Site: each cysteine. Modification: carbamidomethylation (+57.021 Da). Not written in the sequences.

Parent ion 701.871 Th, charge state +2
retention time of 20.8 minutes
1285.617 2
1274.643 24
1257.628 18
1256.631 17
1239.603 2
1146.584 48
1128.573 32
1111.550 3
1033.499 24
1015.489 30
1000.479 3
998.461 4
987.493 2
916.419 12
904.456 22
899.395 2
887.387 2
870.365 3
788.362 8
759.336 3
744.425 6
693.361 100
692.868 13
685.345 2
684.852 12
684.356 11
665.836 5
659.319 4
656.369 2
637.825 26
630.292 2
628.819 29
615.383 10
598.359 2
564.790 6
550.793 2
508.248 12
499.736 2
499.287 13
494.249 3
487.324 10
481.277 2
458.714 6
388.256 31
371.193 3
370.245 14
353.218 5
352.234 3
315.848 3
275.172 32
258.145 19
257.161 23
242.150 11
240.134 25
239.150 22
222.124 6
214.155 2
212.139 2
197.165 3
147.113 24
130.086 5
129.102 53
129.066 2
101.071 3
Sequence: KQLECEQVLQK - 0.99
Chemical formula: C59H103N17O20S
Bond coverage: 10 of 10
Order not fixed by the main ion series: none
Assigned peaks:
1285.617 2 = ?
1274.643 24 = y10
1257.628 18 = b10 isotope
1256.631 17 = b10
1239.603 2 = b10-NH3
1146.584 48 = y9
1128.573 32 = b9
1111.550 3 = b9-NH3
1033.499 24 = y8
1015.489 30 = b8
1000.479 3 = ?
998.461 4 = b8-NH3
987.493 2 = a8
916.419 12 = b7
904.456 22 = y7
899.395 2 = b7-NH3
887.387 2 = ?
870.365 3 = ?
788.362 8 = b6
759.336 3 = ?
744.425 6 = y6
693.361 100 = parent-NH3++
692.868 13 = parent-H2O++
685.345 2 = ?
684.852 12 = ?
684.356 11 = ?
665.836 5 = ?
659.319 4 = b5
656.369 2 = ?
637.825 26 = y10++
630.292 2 = ?
628.819 29 = b10++
615.383 10 = y5
598.359 2 = y5-NH3
564.790 6 = b9++
550.793 2 = ?
508.248 12 = b8++
499.736 2 = b8-NH3++
499.287 13 = b4
494.249 3 = ?
487.324 10 = y4
481.277 2 = b4-H2O
458.714 6 = b7++
388.256 31 = y3
371.193 3 = QLE internal
370.245 14 = b3
353.218 5 = b3-NH3
352.234 3 = b3-H2O
315.848 3 = ?
275.172 32 = y2
258.145 19 = y2-NH3
257.161 23 = b2
242.150 11 = QL internal
240.134 25 = b2-NH3
239.150 22 = b2-H2O
222.124 6 = ?
214.155 2 = QL-CO internal
212.139 2 = ?
197.165 3 = ?
147.113 24 = y1
130.086 5 = y1-NH3
129.102 53 = y1-H2O
129.066 2 = ?
101.071 3 = Q immonium

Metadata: Sample conditions: run type: standard. How were the ions fragmented? By HCD. Origin: chemical peptide synthesis.